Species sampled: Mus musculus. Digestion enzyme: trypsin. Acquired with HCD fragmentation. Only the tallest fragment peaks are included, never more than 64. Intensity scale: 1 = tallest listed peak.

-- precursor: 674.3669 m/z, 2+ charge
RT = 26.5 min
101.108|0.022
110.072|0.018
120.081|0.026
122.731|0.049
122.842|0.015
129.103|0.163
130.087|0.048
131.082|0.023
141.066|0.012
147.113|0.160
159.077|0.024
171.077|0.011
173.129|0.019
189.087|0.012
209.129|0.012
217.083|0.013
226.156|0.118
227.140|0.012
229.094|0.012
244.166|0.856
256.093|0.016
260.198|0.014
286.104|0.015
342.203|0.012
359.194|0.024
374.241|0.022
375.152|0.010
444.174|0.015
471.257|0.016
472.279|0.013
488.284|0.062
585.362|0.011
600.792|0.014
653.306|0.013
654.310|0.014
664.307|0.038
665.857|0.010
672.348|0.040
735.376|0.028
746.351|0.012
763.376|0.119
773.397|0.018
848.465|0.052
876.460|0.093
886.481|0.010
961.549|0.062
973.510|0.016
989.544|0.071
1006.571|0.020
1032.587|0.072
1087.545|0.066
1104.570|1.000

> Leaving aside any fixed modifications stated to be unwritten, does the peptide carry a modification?
No modification to report.

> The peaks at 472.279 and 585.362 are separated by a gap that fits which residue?
The difference is 113.083, which corresponds to leucine or isoleucine (L/I), residue mass 113.084.

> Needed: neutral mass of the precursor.
Using (m/z − 1.00728) × 2, the mass is 1346.719 Da.

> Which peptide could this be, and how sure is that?
RESYAGVILDPK
Probability: 99%

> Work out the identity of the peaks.
147.113 y1
244.166 y2
359.194 y3
472.279 y4
585.362 y5
488.284 y9^2
664.307 b6
763.376 b7
876.460 b8
989.544 b9
1104.570 b10
129.103 y1-18
130.087 y1-17
226.156 y2-18
227.140 y2-17
746.351 b7-17
1087.545 b10-17
735.376 a7
848.465 a8
961.549 a9
665.857 prec-17^2
189.087 ES-28 internal
217.083 ES internal
342.203 ILD internal
101.108 imm. K

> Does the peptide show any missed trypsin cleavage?
missed=1; after R1.

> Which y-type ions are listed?
y1, y2, y3, y4, y5 and y9.

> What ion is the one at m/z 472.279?
That peak, m/z 472.279, is y4: the last 4 residues (LDPK), charge 1+.